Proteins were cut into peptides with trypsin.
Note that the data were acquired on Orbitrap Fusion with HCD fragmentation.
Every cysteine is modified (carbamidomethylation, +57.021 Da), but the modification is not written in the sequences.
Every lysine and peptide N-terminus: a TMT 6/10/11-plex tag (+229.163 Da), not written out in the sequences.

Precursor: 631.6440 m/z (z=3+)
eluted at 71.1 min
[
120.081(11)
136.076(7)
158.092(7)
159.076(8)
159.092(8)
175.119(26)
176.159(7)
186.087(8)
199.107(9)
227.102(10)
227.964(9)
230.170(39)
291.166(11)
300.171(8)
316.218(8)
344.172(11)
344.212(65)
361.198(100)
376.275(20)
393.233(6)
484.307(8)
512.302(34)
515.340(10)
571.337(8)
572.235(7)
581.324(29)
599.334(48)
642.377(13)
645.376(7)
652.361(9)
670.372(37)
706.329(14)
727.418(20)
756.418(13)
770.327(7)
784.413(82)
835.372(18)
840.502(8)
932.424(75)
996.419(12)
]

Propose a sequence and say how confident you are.
  NPASANLPEM[Oxidation]FDWR, probability 0.99

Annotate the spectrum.
ion	m/z
imm F	120.081
y1-NH3	158.092
internal AS	159.076
imm W	159.092
y1	175.119
internal AN	186.087
internal PE-CO	199.107
internal PE	227.102
whole tag	230.170
a1	316.218
y2-NH3	344.172
b1	344.212
y2	361.198
a3	484.307
b3	512.302
a4	571.337
b4-H2O	581.324
b4	599.334
a5	642.377
b5-H2O	652.361
b5	670.372
y5-CH4SO	706.329
a6	756.418
y5	770.327
b6	784.413
y6-CH4SO	835.372
y7-CH4SO	932.424
y7	996.419